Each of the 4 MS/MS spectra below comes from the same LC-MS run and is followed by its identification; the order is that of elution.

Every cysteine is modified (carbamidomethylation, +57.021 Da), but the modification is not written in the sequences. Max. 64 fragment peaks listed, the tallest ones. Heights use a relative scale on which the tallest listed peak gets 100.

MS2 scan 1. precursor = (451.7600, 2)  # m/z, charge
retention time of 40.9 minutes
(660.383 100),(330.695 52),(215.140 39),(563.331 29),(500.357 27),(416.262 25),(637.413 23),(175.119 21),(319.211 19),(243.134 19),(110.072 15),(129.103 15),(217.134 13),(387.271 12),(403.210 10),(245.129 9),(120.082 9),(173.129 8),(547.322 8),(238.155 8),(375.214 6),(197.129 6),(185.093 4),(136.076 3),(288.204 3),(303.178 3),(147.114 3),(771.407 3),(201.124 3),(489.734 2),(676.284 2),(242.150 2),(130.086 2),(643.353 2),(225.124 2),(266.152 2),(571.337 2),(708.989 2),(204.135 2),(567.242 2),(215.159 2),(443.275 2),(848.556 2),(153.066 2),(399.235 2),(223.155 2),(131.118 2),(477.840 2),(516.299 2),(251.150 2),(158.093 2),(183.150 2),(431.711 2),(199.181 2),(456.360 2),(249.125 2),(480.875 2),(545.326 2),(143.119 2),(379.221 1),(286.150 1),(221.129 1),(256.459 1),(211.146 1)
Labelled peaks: 120.08 immonium F, 158.09 y1-NH3, 175.12 y1, 215.14 a2, 217.13 internal PF-CO, 225.12 b2-H2O, 242.15 internal LQ, 243.13 b2, 245.13 internal PF, 286.15 y2-NH3, 303.18 y2, 330.70 y5(2+), 399.24 y3-NH3, 416.26 y3, 563.33 y4, 643.35 y5-NH3, 660.38 y5
Match: LQ(+0.98)PFLQR
Posterior probability: 99%
Elemental formula: C42H67N11O11

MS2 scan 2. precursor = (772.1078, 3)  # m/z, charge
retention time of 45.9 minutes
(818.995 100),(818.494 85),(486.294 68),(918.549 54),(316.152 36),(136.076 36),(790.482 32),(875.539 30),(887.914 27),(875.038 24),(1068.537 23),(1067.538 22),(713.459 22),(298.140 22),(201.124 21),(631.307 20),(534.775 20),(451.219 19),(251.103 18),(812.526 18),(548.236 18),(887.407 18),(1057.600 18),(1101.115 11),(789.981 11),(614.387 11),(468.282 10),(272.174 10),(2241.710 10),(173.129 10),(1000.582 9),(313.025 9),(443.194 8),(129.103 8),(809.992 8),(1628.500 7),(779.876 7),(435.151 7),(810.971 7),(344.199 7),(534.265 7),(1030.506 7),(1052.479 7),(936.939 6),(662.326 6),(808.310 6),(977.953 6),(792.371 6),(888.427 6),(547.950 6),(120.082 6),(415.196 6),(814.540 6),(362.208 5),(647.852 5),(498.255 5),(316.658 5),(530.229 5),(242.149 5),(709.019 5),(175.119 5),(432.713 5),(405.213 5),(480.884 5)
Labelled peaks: 129.10 y1-H2O, 136.08 immonium Y, 173.13 a2, 201.12 b2, 251.10 internal YS, 298.14 b3-H2O, 316.15 b3, 468.28 y4-H2O, 486.29 y4, 548.24 b5-H2O, 614.39 y5, 713.46 y6, 789.98 y14(2+), 812.53 y7, 818.49 y15(2+), 819.00 y15(2+) M+1, 875.04 y16(2+), 875.54 y16(2+) M+1, 918.55 y17(2+), 1057.60 y19(2+), 1101.12 y20(2+)
Match: LSDYSIGPNSKLNLVVKPLEK
Posterior probability: 99%
Elemental formula: C105H176N26O32

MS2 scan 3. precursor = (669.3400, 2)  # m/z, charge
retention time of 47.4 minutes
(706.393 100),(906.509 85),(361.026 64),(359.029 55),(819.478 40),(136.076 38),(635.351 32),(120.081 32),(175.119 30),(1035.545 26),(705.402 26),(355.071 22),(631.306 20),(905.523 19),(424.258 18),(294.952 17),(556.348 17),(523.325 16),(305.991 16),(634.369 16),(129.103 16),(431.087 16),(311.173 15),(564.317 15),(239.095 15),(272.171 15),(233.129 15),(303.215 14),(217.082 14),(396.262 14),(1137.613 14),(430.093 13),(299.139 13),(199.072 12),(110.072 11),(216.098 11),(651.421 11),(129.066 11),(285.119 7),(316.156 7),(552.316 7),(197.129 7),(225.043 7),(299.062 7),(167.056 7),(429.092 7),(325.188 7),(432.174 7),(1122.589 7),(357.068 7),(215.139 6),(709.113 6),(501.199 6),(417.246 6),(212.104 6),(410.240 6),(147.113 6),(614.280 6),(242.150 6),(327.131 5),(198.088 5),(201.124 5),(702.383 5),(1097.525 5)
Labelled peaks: 120.08 immonium F, 129.07 b2, 175.12 y1, 198.09 b3-H2O, 216.10 b3, 285.12 b4-H2O, 410.24 y7(2+), 417.25 y3, 432.17 b5, 501.20 b6-H2O, 564.32 y4, 614.28 b7-H2O, 635.35 y5, 706.39 y6, 819.48 y7, 906.51 y8, 1035.55 y9, 1122.59 y10
Match: AGSSESIAAFIQ(+0.98)R
Posterior probability: 99%
Elemental formula: C57H92N16O21

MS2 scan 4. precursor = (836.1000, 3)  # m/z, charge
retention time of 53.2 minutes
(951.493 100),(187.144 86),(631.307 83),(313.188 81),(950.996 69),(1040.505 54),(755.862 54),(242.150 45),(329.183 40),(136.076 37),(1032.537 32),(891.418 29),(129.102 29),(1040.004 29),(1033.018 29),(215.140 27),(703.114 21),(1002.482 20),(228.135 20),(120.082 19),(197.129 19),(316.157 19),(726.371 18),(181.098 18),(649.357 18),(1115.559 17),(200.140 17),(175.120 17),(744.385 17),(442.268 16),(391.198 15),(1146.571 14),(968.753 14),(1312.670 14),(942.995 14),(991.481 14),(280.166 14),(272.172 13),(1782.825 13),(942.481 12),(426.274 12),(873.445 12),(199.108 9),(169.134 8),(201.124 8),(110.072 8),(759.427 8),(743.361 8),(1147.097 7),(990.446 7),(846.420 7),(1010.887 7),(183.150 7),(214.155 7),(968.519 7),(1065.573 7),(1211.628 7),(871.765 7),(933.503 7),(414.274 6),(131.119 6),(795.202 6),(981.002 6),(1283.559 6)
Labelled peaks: 120.08 immonium F, 129.10 y1-H2O, 136.08 immonium Y, 187.14 a2, 197.13 b2-H2O, 215.14 b2, 329.18 b3, 391.20 internal NLY, 414.27 a4, 442.27 b4, 649.36 y5, 846.42 y14(2+), 942.48 y16-H2O(2+), 951.49 y16(2+), 1033.02 y17(2+), 1146.57 y19(2+), 1211.63 y10, 1312.67 y11
Match: TINLYPLTN(+0.98)YTFGTKEPLYEK
Posterior probability: 90%
Elemental formula: C118H176N24O36

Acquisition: Species: Homo sapiens. Digestion: trypsin. Acquired with HCD fragmentation.